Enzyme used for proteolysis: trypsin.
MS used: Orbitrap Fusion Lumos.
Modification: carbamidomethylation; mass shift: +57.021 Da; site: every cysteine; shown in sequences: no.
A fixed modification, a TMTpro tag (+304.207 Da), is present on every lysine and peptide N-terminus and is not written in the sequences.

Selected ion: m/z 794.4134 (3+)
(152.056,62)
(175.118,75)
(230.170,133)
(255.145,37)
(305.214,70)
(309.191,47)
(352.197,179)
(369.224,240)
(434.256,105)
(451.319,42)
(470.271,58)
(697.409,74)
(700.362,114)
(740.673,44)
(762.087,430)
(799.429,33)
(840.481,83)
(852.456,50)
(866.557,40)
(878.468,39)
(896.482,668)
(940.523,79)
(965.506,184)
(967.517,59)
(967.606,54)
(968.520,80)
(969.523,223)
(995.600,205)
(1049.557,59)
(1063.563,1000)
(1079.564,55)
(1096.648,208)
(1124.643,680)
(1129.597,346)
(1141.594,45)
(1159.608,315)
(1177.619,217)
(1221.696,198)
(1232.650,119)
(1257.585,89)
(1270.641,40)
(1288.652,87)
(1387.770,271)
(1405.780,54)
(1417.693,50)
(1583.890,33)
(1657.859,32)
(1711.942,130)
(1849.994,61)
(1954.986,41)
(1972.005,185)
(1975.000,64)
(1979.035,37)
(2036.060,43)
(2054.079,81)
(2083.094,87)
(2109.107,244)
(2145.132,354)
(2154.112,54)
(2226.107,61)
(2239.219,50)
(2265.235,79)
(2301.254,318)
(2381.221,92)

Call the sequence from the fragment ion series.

The 3+ precursor ion, m/z 794.4134, has neutral mass 2380.218 Da.

The y ions, taken from the C-terminus, build up from water plus a proton (19.018):
y1 175.118: +156.100 = R
y3 369.224: +194.106 = maybe P + P
y4 470.271: +101.047 = T
y6 700.362: +230.091 = a gap, perhaps E + T, or M + V
y7 799.429: +99.067 = V
y8 896.482: +97.053 = P
y(n) 1257.585: +361.103 = a stretch that the mass alone does not identify
Between the last y ion and the whole peptide (MH+): 1123.64 = a stretch that the mass alone does not identify

b ladder, read from the N-terminal end, beginning with a proton (1.007):
b1 434.256: +433.249 = E with the terminal +304.21
b2 866.557: +432.301 = K(+304.21)
b3 995.600: +129.043 = E
b4 1124.643: +129.043 = E
b5 1221.696: +97.053 = P

Joining the ladders at b 1221.696 and y 896.482: 264.05 = a stretch that the mass alone does not identify

From these steps alone: EKEEP(264.05 Da)PV(230.091 Da)T(194.106 Da)R.

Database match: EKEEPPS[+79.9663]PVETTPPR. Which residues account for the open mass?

PS[+79.9663] accounts for the 264.05 gap (calc. 264.051).
ET accounts for the 230.091 gap (calc. 230.090).
PP accounts for the 194.106 gap (calc. 194.106).
Total: 2380.217 Da calculated, 2380.218 Da from the precursor.

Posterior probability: 0.99
Fragment ions:
ion	m/z
y1	175.118
y2-NH3	255.145
tag ion	305.214
y3-NH3	352.197
y3	369.224
b1	434.256
y4	470.271
y6	700.362
y7	799.429
b2	866.557
y8-H2O	878.468
y8	896.482
y9-H3PO4	965.506
a3	967.606
b3	995.600
a4	1096.648
b4	1124.643
y11-H3PO4	1159.608
b5	1221.696
y11	1257.585
y12-H3PO4	1288.652
b7-H3PO4	1387.770
y13-H3PO4	1417.693
b9-H3PO4	1583.890
y14-H3PO4	1849.994
parent	2381.221